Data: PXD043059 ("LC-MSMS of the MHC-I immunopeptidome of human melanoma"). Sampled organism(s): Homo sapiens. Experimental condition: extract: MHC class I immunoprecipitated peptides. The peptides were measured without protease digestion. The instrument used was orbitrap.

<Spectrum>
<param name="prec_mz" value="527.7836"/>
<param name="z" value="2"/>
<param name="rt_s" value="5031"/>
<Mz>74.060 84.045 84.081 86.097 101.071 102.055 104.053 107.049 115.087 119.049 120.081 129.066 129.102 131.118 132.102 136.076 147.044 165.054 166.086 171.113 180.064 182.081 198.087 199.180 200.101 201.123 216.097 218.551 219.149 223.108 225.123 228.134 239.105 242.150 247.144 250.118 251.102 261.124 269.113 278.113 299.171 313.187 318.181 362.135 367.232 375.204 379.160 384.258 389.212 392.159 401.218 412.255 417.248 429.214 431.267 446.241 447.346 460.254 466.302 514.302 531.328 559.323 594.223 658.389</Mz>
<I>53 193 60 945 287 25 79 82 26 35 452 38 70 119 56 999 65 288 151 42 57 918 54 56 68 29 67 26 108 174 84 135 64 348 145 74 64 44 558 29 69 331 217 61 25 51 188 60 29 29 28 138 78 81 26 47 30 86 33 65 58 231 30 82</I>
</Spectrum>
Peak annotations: 182.08 = y1 +Y, 269.11 = y2 +S, 242.15 = b2 +LQ, 313.19 = b3 +A, 412.26 = b4 +V, 559.32 = b5 +F, 658.39 = b6 +V, 251.10 = y2-H2O, 379.16 = y3-H2O, 225.12 = b2-NH3, 384.26 = a4, 531.33 = a5, 171.11 = int. AV, 198.09 = int. QS-H2O, 200.10 = int. QA, 216.10 = int. QS, 219.15 = int. VF-CO, 228.13 = int. VQ, 247.14 = int. VF, 299.17 = int. QAV, 318.18 = int. AVF, 375.20 = int. FVQ, 417.25 = int. AVFV, 446.24 = int. QAVF, 84.05 = Q-NH3 immonium, 86.10 = L/I immonium, 101.07 = Q immonium, 120.08 = F immonium, 136.08 = Y immonium
First choice: LQAVFVQSY, probability 0.99
PTMs: none | Theoretical neutral mass: 1053.5495 Da | Precursor error: +3.0 ppm | Bond coverage: 7 of 8 | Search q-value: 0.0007 | Source protein: Protein-L-histidine N-pros-methyltransferase (METTL9, Q9H1A3) | Position in protein: 68-76 | Protein's organism: Homo sapiens | Measured neutral mass: 1053.553 Da | Residues the ladder does not order: L1-Q2